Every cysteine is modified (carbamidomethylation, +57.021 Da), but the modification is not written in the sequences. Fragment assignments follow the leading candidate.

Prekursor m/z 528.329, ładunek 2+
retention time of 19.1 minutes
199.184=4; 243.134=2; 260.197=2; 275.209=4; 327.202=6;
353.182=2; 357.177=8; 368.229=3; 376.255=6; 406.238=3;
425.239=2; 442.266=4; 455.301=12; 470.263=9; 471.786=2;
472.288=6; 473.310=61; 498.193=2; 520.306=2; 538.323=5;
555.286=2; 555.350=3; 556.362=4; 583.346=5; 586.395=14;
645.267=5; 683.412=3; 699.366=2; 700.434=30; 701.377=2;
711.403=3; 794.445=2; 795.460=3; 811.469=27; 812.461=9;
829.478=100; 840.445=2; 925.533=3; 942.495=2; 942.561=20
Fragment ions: 275.209 = y2 +KK | 376.255 = y3 +T | 473.310 = y4 +P | 586.395 = y5 +I | 700.434 = y6 +N | 829.478 = y7 +E | 942.561 = y8 +I | 471.786 = y8(2+) | 470.263 = b4 | 583.346 = b5 +I | 455.301 = y4-H2O | 683.412 = y6-NH3 | 811.469 = y7-H2O | 812.461 = y7-NH3 | 406.238 = y7-H2O(2+) | 925.533 = y8-NH3 | 199.184 = a2 | 442.266 = a4 | 555.350 = a5 | 243.134 = IE internal | 327.202 = PTK internal | 357.177 = IEN internal
ID: LIENIPTKK
Estimated probability: 99%
Mods: none | Formula: C48H86N12O14 | Calculated mass: 1054.6386 Da | Share of listed intensity explained: 87% | Bonds covered: 7 of 8 | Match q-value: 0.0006 | Precursor neutral mass: 1054.643 Da

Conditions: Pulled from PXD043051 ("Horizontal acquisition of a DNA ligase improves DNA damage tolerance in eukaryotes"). Taxonomy: Adineta vaga. The sample: material: whole animal soluble protein extract. Enzymatic digestion was performed using trypsin. MS instrument: timsTOF Pro.